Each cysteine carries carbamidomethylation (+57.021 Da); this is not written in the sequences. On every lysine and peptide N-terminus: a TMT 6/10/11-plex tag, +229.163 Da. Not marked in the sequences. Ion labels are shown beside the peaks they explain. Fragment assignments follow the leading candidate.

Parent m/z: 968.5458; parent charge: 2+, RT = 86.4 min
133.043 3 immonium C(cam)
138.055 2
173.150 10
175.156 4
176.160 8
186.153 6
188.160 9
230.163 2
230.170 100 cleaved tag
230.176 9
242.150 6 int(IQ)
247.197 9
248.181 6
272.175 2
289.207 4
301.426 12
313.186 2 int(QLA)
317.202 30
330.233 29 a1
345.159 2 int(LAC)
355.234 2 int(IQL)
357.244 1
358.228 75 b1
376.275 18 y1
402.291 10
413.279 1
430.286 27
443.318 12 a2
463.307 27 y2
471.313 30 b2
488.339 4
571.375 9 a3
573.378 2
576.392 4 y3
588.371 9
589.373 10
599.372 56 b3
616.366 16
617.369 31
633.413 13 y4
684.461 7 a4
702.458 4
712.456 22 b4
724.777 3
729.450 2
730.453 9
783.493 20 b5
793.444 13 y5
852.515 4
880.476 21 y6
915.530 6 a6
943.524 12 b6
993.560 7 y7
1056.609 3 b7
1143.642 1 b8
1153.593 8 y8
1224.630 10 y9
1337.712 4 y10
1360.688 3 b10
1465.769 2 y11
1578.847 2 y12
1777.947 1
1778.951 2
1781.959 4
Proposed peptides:
1) QIQLACLSCGLSK: 0.99
Modified residues: only the fixed ones | Chemical formula: C77[13C]8H148N20[15N]2O24S2 | Monoisotopic mass: 1935.0687 Da | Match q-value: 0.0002 | Organism: Mus musculus

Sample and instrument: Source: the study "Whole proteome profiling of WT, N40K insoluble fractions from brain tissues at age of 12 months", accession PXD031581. Source organism: Mus musculus. Sample details: run type: fraction series; material: hippocampus; time: 12 months of age; extract: RIPA-insoluble fraction (8 M urea, 2% SDS); tmt mix: wild type and N40K transgenic; fraction: 28. Proteins were subjected to digestion with trypsin. The instrument was Q Exactive HF, and the fragmentation method was HCD.